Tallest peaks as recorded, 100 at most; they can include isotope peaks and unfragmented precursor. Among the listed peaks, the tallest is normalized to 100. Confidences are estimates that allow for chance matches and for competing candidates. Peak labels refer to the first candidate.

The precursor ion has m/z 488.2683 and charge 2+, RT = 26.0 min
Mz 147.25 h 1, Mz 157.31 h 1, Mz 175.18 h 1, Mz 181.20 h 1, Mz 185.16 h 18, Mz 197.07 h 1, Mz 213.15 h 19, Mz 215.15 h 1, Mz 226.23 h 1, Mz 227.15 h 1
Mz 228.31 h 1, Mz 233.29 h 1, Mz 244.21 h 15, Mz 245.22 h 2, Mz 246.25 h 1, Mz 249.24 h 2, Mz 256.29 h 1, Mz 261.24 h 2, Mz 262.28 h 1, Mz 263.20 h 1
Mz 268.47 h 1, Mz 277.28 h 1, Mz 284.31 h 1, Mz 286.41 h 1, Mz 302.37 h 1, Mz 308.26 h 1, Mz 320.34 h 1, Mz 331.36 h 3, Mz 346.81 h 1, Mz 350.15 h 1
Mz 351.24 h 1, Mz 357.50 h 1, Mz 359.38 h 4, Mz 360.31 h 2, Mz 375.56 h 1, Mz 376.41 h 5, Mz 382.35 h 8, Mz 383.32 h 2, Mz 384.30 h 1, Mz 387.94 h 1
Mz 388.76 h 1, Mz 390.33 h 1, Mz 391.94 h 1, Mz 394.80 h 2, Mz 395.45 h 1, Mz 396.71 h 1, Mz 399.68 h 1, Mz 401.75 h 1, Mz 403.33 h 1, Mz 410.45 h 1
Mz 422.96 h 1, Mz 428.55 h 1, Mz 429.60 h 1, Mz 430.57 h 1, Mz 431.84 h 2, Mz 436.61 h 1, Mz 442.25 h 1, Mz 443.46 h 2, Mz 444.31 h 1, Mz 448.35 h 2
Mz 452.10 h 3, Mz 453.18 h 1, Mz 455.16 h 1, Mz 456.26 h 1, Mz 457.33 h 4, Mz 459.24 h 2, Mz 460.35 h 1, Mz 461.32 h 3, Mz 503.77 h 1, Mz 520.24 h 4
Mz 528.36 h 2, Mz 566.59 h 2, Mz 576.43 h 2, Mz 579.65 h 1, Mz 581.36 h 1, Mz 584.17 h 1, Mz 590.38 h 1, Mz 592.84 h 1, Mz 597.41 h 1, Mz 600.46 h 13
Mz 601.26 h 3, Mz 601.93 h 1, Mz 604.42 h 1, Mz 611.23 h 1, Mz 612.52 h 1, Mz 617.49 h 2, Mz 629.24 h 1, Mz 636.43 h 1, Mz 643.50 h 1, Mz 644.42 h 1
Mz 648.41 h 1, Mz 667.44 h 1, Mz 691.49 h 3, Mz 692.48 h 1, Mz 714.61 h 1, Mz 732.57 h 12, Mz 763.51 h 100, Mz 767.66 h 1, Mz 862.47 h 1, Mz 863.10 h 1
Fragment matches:
ion	m/z
y2 +PK	244.21
y3 +D	359.38
y5 +IQ	600.46
y6 +Y	763.51
y6^2+	382.35
b2 +LV	213.15
b3 +Y	376.41
b6 +IQD	732.57
a2	185.16
a4	461.32
y3 isotope	360.31
Leading candidate: LVYIQDPK (99%)
Modified residues: none
Molecular formula: C46H74N10O13
Calculated mass: 974.5437 Da
Mass error: -22.2 ppm
Cleavages seen: 4 of 7
Protein: Alpha-2-macroglobulin (A2M, P01023)
Position in protein: 164-171
Neutral mass: 974.522 Da
Termini: one end was not made by the enzyme

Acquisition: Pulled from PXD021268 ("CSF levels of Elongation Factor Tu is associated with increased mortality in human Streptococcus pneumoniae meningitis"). organism=Homo sapiens. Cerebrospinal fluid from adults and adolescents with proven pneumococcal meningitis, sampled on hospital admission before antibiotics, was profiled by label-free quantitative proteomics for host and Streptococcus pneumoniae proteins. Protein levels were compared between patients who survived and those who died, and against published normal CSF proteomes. Sample conditions: material: cerebrospinal fluid; clinical group: pneumococcal meningitis; time: hospital admission, before antibiotics. Proteins were proteolysed with trypsin. Fragmentation by CID; spectra measured on LTQ Orbitrap. MS2 resolution: low (0.5 m/z tolerance).